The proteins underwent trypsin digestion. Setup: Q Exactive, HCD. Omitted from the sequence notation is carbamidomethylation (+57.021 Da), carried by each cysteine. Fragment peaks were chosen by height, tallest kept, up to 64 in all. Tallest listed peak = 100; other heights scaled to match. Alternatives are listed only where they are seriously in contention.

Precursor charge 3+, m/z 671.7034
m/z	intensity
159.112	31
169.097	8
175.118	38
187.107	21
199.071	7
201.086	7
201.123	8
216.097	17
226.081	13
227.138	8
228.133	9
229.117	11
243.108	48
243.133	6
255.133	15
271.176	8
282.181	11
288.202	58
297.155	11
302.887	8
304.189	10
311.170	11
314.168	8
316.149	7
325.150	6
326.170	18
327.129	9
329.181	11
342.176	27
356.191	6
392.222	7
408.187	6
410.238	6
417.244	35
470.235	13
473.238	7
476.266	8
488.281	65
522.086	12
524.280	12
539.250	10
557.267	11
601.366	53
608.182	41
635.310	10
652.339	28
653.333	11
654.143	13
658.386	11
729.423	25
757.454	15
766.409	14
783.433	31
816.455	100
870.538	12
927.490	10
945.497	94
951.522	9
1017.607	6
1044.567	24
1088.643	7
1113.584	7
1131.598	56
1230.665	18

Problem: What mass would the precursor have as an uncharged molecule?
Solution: M = (m/z − 1.00728) × 3 = 2012.088 Da.

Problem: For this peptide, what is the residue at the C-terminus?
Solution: Arginine [R].

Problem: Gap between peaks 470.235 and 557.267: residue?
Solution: A gap of 87.032 fits serine (S), residue mass 87.032.

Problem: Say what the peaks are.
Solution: 175.118 [y1+ +R]; 288.202 [y2+ +I]; 417.244 [y3+ +E]; 488.281 [y4+ +A]; 601.366 [y5+ +L]; 729.423 [y6+ +Q]; 816.455 [y7+ +S]; 945.497 [y8+ +E]; 1044.567 [y9+ +V]; 1131.598 [y10+ +S]; 1230.665 [y11+ +V]; 243.108 [b2+ +NQ]; 342.176 [b3+ +V]; 470.235 [b4+ +Q]; 557.267 [b5+ +S]; 783.433 [b7+ +LI]; 271.176 [y2-NH3+]; 927.490 [y8-H2O+]; 1113.584 [y10-H2O+]; 226.081 [b2-NH3+]; 325.150 [b3-NH3+]; 652.339 [b6-H2O+]; 766.409 [b7-NH3+]; 951.522 [b9-H2O+]; 159.112 [internal VS-CO]; 169.097 [internal VS-H2O]; 187.107 [internal VS]; 201.086 [internal AE]; 201.123 [internal SL]; 216.097 [internal QS]; 228.133 [internal QV]; 229.117 [internal VE]; 243.133 [internal EI]; 311.170 [internal QSL-H2O]; 314.168 [internal LAE]; 316.149 [internal SVE]; 329.181 [internal QSL]; 356.191 [internal QVQ]

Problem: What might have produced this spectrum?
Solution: NQVQSLIVSVESQLAEIR, probability 99%

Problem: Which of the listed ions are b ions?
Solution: b2, b3, b4, b5 and b7.